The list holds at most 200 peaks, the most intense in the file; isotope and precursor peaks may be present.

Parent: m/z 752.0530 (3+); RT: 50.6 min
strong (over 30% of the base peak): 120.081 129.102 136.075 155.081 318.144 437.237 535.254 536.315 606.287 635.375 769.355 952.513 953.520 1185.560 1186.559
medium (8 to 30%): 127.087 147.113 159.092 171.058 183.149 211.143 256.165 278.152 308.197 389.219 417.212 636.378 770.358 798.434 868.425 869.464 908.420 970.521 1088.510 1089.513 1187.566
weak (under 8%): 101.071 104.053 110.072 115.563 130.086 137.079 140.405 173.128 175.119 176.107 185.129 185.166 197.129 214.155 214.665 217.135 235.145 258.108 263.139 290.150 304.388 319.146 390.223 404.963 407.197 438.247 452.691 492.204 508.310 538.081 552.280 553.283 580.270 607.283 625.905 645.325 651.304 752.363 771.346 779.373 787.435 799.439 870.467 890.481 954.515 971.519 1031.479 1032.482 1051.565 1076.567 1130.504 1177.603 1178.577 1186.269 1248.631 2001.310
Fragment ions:
136.08: immonium Y
318.14: int PGY
952.51: b9-H2O
1185.56: y11
635.38: b6
155.08: int PG
769.36: y7
1186.56: y11 13C
536.32: b5
437.24: b4
535.25: y5
129.10: y1-H2O
953.52: b9-H2O 13C
606.29: y6
869.46: b8
798.43: b7
868.43: y8
147.11: y1
417.21: int VPGY
1088.51: y10
278.15: y2
636.38: b6 13C
770.36: y7 13C
308.20: b3
127.09: int PG-CO
1089.51: y10 13C
183.15: int PI-CO
970.52: b9
211.14: int PI
1187.57: y11 13C2
104.05: immonium M
799.44: b7 13C
130.09: y1-NH3
319.15: int PGY 13C
263.14: int VY
1031.48: y9
1032.48: y9 13C
508.31: a5
258.11: int GAE
235.15: int VY-CO
870.47: b8 13C
1051.57: b10-H2O
954.52: b9-H2O 13C2
137.08: immonium Y 13C
971.52: b9 13C
407.20: y3
197.13: int VP
Peptide matches:
- PPIEVVYATVPGYVYAGAEMK, probability 99%
Modified residues: none
Formula: C106H160N22O30S
Share of listed intensity explained: 81%
Backbone bonds with an ion: 17 of 20
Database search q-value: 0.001
Observed mass: 2253.137 Da
Residues the ladder does not order: P1-I3, G17-A18

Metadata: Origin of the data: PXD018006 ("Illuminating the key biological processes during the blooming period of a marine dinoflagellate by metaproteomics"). Sample origin: Prorocentrum donghaiense. Experimental condition: material: cells (field phytoplankton); setting: coastal sea, dinoflagellate bloom area; extract: tryptic peptides, high-pH reversed-phase fraction. The protein sample was treated with trypsin for digestion. Which instrument and fragmentation? Q Exactive HF and HCD.